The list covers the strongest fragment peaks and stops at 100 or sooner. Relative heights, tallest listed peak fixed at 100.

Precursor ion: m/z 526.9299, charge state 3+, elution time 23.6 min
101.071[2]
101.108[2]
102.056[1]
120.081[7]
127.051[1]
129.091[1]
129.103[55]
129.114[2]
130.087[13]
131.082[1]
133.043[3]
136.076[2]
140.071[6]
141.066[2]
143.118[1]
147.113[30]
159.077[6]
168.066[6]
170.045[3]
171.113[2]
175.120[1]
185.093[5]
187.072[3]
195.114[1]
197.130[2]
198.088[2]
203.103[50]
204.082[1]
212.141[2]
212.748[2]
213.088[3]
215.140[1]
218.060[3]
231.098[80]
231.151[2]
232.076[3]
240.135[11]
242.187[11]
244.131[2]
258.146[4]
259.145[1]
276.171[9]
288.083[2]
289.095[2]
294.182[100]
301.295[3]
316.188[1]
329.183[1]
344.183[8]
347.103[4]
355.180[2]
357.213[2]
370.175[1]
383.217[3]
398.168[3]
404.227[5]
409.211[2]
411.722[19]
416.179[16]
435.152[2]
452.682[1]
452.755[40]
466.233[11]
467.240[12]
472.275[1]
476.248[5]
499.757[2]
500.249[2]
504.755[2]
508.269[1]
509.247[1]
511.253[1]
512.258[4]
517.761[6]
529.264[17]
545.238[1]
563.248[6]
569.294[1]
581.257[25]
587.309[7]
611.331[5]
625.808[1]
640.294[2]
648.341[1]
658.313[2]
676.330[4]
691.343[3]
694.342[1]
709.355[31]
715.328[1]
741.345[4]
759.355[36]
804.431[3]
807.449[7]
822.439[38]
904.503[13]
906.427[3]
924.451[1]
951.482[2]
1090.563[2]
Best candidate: GTVAC[+57.0215]GEPPVVEHAR
ID confidence: fairly confident, 90%
Calculated mass: 1577.7620 Da | Matched intensity: 14% | Bonds covered: 10 of 14 | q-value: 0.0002 | From protein: Aggrecan core protein (ACAN, P16112) | Protein positions: 2443-2457 | Stretches of unproven order: G1-T2, G6-E7, P9-V10, H13-A14
Labelled peaks:
| m/z | ion |
|---|---|
| 102.056 | imm E |
| 129.114 | imm R |
| 131.082 | a2 |
| 133.043 | imm C(cam) |
| 141.066 | b2-H2O |
| 159.077 | b2 |
| 175.120 | y1 |
| 240.135 | b3-H2O |
| 258.146 | b3 |
| 329.183 | b4 |
| 383.217 | y3 |
| 404.227 | y7++ |
| 452.755 | y8++ |
| 508.269 | y9-H2O++ |
| 512.258 | y4 |
| 611.331 | y5 |
| 625.808 | y11++ |
| 658.313 | b13-H2O++ |
| 807.449 | y7 |
| 904.503 | y8 |
| 1090.563 | y10 |

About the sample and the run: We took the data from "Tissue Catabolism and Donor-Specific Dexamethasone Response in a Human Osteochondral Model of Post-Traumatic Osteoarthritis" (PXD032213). The biological material was derived from Homo sapiens. Conditions of this sample: material: articular cartilage; clinical group: normal (Collins grade 0-1); treatment: no treatment; time: 21 days culture; medium: low-glucose phenol red-free DMEM. Proteolysis: trypsin. Fragmentation: HCD; instrument: Q Exactive HF-X.